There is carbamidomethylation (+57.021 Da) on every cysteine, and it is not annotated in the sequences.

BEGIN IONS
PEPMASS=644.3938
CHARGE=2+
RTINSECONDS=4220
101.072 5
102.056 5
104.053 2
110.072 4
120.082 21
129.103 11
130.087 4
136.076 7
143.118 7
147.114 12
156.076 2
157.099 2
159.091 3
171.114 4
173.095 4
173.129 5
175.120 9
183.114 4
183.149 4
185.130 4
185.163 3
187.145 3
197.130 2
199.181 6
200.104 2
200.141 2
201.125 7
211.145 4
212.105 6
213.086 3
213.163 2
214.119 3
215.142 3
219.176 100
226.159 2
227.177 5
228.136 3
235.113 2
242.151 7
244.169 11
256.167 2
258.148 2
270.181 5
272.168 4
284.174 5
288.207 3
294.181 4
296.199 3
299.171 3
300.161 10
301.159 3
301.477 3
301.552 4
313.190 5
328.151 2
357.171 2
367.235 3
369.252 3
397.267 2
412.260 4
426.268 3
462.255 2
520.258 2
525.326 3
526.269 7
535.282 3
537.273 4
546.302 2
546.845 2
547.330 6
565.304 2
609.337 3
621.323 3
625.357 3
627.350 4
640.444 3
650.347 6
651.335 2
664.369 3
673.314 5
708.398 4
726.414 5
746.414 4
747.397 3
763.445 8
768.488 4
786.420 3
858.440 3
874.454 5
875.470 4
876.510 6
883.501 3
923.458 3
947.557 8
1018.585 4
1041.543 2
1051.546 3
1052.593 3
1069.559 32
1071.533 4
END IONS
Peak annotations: 147.114 [y1+], 294.181 [y2+], 537.273 [y4+], 650.347 [y5+], 763.445 [y6+], 876.510 [y7+], 947.557 [y8+], 1018.585 [y9+], 157.099 [b2+], 270.181 [b3+], 412.260 [b5+], 130.087 [y1-NH3+], 746.414 [y6-NH3+], 129.103 [a2+], 101.072 [imm. Q], 120.082 [imm. F]
Match: VGLAALIIQDFK
Reliability: very strong
Mods: none
Calculated mass: 1286.7598 Da
Mass error: +10.3 ppm
Intensity explained: 20%
Bond coverage: 9 of 11
Stretches of unproven order: V1-G2, Q9-D10

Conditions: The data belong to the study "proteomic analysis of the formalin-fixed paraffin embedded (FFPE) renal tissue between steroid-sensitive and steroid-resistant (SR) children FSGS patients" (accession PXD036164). Sample source (organism): Homo sapiens. Recorded for this sample: material: kidney biopsy, formalin-fixed paraffin-embedded; clinical group: focal segmental glomerulosclerosis (children). Proteolysis was carried out with trypsin. Measured on Q Exactive HF (HCD).